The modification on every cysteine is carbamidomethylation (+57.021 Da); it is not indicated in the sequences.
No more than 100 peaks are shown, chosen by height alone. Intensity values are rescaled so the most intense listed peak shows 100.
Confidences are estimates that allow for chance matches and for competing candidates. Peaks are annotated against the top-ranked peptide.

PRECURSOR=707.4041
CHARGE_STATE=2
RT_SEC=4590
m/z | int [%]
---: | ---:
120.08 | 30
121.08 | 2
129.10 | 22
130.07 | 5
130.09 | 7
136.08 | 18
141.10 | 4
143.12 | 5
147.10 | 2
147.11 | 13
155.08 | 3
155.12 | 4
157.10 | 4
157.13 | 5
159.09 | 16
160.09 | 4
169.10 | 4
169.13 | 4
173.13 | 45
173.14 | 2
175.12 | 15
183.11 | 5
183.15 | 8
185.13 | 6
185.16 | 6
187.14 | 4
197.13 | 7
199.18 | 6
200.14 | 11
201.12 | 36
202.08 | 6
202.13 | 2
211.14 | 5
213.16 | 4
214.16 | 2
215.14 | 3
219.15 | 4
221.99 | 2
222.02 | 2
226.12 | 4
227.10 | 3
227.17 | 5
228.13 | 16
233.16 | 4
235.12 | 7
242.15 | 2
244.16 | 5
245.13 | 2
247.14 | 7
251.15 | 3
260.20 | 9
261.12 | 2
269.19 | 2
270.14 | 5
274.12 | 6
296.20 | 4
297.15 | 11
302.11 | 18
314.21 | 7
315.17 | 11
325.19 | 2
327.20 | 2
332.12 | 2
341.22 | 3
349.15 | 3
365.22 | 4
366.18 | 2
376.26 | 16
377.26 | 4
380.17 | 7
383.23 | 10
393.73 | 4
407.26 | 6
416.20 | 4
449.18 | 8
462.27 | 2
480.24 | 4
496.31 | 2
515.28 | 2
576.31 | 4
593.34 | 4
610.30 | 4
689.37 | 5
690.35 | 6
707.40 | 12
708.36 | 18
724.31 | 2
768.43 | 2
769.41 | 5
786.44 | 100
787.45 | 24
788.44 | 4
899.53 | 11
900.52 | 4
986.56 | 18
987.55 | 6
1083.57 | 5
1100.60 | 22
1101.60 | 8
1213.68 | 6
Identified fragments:
- 786.44: y7
- 173.13: a2
- 201.12: b2
- 787.45: y7 isotope
- 1100.60: y10
- 986.56: y9
- 175.12: y1
- 707.40: precursor^2
- 899.53: y8
- 297.15: LNS-18 internal
- 315.17: LNS internal
- 1101.60: y10 isotope
- 314.21: b3
- 1213.68: y11
- 987.55: y9 isotope
- 183.11: b2-18
- 769.41: y7-17
- 1083.57: y10-17
- 900.52: y8 isotope
- 296.20: b3-18
- 393.73: y7^2
- 788.44: y7 2nd isotope
- 576.31: y5
- 341.22: LLN internal
- 515.28: b5
- 325.19: PLN internal
- 202.13: b2 isotope
- 245.13: y2-17
- 768.43: y7-18
- 462.27: y4
Likeliest peptide: SLLNSLPLNSLSR (confidence 99%)
Mass error: -3.6 ppm
Explained intensity: 46%
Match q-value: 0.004
Protein: Renin receptor (Atp6ap2, Q9CYN9)
Residues: 164-176
Neutral mass: 1412.794 Da
Cleavage: one end was not made by the enzyme

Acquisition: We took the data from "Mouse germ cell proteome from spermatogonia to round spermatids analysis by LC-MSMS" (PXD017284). Sample species: Mus musculus. Experimental condition: material: male germ cells; fraction: fraction 5. Digestion: trypsin. Spectra were acquired by HCD fragmentation; the instrument was Q Exactive HF.